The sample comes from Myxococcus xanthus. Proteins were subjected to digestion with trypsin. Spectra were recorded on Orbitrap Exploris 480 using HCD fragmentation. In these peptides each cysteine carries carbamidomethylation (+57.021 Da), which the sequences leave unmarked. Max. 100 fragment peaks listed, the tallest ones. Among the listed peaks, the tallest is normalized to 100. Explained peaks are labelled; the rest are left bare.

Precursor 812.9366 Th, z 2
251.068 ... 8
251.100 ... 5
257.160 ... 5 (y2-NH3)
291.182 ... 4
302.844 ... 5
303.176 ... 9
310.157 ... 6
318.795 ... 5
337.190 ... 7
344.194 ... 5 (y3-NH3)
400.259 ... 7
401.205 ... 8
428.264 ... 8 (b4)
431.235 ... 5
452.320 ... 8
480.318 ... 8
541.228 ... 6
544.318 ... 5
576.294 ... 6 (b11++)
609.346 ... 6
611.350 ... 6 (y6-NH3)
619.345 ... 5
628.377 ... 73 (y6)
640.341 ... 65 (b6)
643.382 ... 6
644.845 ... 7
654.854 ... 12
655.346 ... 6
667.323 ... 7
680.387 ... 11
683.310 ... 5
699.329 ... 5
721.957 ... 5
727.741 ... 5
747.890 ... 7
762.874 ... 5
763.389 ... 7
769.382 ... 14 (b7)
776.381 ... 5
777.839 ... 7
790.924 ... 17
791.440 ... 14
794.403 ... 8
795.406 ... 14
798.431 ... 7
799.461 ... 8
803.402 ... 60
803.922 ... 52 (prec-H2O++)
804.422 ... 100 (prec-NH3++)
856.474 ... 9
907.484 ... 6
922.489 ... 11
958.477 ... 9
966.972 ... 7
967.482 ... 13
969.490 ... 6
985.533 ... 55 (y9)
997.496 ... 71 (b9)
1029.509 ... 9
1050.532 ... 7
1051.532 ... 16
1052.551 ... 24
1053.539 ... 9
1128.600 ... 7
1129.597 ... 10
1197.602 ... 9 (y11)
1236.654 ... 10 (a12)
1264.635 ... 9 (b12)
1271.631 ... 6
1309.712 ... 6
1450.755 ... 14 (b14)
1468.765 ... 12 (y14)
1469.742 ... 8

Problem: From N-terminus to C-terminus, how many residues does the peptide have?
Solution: The peptide has 15 residues.

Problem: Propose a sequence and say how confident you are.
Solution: RTGLPDEVEPGLSVR - very strong

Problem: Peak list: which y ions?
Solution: y6, y9, y11 and y14.